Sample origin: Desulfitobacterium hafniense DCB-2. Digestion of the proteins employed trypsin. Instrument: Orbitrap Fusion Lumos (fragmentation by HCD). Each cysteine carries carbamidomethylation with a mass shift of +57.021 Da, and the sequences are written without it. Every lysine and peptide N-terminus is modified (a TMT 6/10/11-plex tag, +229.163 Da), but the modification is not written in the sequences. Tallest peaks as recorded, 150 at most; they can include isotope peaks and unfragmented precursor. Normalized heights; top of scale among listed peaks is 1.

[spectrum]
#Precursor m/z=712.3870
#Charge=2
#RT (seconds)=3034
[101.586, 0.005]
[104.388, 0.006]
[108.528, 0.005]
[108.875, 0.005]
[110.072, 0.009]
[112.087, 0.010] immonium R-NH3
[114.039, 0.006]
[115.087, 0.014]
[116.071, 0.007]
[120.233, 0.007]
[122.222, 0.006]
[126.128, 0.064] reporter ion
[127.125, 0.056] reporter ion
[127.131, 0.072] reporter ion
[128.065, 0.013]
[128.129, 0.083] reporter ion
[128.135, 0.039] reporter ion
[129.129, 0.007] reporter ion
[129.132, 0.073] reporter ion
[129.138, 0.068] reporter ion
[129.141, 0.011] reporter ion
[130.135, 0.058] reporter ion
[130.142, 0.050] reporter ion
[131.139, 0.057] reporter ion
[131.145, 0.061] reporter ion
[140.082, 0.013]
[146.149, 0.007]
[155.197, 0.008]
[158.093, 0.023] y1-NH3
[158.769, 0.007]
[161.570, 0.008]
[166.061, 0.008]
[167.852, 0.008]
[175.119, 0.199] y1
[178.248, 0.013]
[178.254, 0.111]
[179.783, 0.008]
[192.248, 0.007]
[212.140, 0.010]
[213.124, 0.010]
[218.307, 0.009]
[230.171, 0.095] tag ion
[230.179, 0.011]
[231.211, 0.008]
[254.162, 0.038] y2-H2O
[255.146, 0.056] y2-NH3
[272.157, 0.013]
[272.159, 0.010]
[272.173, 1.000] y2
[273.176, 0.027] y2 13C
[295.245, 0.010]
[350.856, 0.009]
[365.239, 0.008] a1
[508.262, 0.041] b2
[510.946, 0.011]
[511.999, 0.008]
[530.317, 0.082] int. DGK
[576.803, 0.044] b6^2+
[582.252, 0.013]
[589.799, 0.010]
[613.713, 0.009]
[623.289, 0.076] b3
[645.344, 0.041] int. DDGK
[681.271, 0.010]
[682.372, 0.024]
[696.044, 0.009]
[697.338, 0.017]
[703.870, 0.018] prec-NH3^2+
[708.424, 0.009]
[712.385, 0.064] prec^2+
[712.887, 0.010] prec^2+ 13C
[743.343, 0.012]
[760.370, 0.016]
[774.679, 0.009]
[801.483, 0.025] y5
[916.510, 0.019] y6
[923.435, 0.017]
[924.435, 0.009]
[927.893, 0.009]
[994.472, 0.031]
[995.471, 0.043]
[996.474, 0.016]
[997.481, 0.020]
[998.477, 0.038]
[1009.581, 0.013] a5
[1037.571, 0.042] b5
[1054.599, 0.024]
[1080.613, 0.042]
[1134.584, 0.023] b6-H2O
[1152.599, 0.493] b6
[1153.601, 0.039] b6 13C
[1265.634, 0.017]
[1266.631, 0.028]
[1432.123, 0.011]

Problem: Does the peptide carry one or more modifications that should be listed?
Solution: No, nothing to report.

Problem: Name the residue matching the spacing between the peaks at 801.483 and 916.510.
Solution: Between the peaks lies a gap of 115.027, matching aspartate (D), for which the residue mass is 115.027.

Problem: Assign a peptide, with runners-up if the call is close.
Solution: {"YDDGKDPR": 0.95}